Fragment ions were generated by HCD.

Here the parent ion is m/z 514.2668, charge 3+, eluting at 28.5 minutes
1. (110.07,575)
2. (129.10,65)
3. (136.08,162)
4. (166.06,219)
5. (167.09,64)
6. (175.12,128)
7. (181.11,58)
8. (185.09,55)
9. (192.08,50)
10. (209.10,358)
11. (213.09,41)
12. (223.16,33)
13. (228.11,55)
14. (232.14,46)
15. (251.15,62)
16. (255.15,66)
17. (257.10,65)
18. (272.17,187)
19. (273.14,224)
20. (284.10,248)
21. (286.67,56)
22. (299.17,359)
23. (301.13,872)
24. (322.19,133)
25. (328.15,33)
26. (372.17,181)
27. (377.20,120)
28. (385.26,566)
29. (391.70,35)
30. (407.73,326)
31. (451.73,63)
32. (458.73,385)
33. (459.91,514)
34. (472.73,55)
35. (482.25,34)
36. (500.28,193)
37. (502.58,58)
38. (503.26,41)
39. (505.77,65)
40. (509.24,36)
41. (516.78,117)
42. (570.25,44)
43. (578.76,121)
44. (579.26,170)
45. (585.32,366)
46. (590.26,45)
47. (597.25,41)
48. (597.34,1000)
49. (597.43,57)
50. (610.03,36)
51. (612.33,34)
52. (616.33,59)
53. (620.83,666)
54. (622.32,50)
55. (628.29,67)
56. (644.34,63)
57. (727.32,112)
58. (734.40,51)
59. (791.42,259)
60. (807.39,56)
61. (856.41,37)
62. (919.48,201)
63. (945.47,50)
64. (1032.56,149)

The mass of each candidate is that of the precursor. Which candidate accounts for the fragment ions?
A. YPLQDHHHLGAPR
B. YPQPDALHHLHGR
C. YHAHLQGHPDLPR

C.

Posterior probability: 99%
Fragment ions: {"immonium H": 110.07, "immonium Y": 136.08, "y1": 175.12, "int(HA-CO)": 181.11, "int(PD-CO)": 185.09, "int(HA)": 209.10, "int(PD)": 213.09, "int(HL-CO)": 223.16, "int(HL)": 251.15, "y2-NH3": 255.15, "y2": 272.17, "a2": 273.14, "y5 2+": 299.17, "b2": 301.13, "int(AHL)": 322.19, "b3": 372.17, "y3": 385.26, "y8-NH3 2+": 451.73, "y12 3+": 459.91, "b8 2+": 472.73, "y4": 500.28, "b4": 509.24, "y9 2+": 516.78, "b10 2+": 578.76, "b10 2+ isotope": 579.26, "y10 2+": 585.32, "y5": 597.34, "y11-NH3 2+": 612.33, "y11 2+": 620.83, "y6": 734.40, "y7": 791.42, "b7": 807.39, "y8": 919.48, "y9": 1032.56}